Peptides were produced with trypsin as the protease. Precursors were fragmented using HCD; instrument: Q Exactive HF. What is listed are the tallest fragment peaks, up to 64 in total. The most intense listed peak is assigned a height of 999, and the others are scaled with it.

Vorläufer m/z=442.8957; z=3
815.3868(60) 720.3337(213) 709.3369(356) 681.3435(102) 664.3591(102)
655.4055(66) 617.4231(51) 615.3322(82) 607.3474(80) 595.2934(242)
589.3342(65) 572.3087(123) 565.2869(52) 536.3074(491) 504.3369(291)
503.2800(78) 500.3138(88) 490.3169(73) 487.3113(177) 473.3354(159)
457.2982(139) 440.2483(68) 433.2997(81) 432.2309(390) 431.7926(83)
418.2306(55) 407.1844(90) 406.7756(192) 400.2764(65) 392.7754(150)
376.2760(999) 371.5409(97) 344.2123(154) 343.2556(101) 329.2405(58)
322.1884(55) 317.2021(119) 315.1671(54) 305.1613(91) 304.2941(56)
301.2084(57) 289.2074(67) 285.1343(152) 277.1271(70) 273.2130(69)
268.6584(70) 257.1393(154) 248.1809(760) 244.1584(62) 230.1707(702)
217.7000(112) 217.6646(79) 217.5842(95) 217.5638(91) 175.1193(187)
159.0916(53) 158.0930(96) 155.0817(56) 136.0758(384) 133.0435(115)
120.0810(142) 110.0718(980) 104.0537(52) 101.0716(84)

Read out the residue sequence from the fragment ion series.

The neutral mass is 1325.665 Da for the 3+ precursor at m/z 442.8957.

The y series goes from the C-terminus, and its starting value is water plus a proton (19.018):
y1 376.2760: +357.2582 = K(+229.16)
y2 536.3074: +160.0314 = C(+57.02)
y3 607.3474: +71.0400 = A
y4 664.3591: +57.0117 = G
How far from the last y ion to MH+? 662.31 = a stretch of undetermined residues

In the b series, reading runs from the N-terminus and begins at a proton (1.007):
b1 317.2021: +316.1948 = S with the terminal +229.16
b2 503.2800: +186.0779 = W
b4 720.3337: +217.0537 = a gap that could be C(+57.02) + G
How far from the last b ion to MH+ minus water? 588.33 = a stretch of undetermined residues

b 503.2800 plus y 664.3591 differs from the neutral mass plus two protons by 160.04 = C(+57.02)

The peptide comes out as (tmt)-SWC(cam)GAC(cam)K(tmt), calculated mass 1325.663 Da.

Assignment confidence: firm
Peak identities: 133.04 = imm C(cam), 159.09 = imm W, 230.17 = tag ion, 268.66 = y2++, 289.21 = a1+, 317.20 = b1+, 376.28 = y1+, 503.28 = b2+, 536.31 = y2+, 589.33 = y3-H2O+, 607.35 = y3+, 664.36 = y4+, 720.33 = b4+